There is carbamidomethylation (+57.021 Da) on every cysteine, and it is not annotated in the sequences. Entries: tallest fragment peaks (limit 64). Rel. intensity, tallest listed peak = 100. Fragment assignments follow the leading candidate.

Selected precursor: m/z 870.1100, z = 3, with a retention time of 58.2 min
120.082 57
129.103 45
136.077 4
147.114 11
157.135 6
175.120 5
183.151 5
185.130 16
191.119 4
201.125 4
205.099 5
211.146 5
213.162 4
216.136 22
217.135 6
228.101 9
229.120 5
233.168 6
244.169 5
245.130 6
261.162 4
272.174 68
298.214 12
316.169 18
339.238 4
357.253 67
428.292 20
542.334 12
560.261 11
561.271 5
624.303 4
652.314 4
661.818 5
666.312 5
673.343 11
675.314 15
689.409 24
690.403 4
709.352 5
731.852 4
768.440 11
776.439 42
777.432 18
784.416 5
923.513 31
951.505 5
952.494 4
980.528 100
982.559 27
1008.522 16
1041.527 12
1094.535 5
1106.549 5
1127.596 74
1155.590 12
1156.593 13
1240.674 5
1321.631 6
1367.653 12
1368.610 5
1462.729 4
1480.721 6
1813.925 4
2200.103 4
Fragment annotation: 980.53 y9 | 1127.60 y10 | 357.25 y3 | 120.08 F immonium | 129.10 y1-H2O | 776.44 y7 | 923.51 y8 | 689.41 y6 | 216.14 b2 | 428.29 y4 | 542.33 y5 | 1367.65 b14 | 147.11 y1 | 245.13 internal PF | 1480.72 b15 | 233.17 internal LF-CO | 217.14 internal PF-CO | 205.10 internal FG | 1240.67 y11 | 183.15 internal PL-CO | 211.15 internal PL | 201.13 internal SL | 1462.73 b15-H2O | 1813.93 b18-H2O | 261.16 internal LF
Matches:
#1 SKPFVFGNSSATGSLFGFSFNAPLK with an M+1 precursor (low, 45%)
#2 SKPFVFGN(+0.98)SSATGSLFGFSFNAPLK (low, 45%)
A deamidated peptide is hard to tell from a heavier isotope of the unmodified one.
Organism: Homo sapiens

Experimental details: Organism: Homo sapiens. Enzymatic digestion was performed using trypsin. Spectra were acquired by HCD fragmentation.